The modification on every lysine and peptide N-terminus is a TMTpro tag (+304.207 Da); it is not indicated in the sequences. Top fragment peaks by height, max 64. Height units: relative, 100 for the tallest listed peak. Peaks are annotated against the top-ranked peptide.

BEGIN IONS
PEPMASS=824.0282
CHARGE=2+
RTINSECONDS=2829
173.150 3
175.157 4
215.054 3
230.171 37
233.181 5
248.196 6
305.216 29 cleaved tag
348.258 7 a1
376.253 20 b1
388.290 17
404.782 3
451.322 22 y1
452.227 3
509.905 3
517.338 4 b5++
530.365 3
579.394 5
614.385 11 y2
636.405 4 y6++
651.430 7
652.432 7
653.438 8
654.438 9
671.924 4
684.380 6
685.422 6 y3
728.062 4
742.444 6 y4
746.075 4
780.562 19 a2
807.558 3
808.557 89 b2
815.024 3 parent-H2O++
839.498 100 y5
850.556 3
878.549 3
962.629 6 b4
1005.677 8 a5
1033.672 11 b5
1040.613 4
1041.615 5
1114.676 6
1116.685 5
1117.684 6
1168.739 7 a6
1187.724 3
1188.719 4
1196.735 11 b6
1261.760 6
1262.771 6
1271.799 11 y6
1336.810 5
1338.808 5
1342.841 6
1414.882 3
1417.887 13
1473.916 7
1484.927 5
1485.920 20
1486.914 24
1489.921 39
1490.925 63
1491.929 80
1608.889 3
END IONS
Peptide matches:
1) AKPGAYK (99%)
Matched intensity: 44%
Bond coverage: 6 of 6
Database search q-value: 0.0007
From protein: BOS complex subunit NOMO1 (Nomo1, Q6GQT9)
Species: Mus musculus
Order not fixed by the main ion series: none

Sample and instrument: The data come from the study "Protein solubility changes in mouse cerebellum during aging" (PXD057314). Sample source (organism): Mus musculus. The sample: run type: fraction series; material: cerebellum; fraction: 30. Protease for the digest: trypsin. Fragmentation was carried out by HCD, with Orbitrap Exploris 480 as the instrument.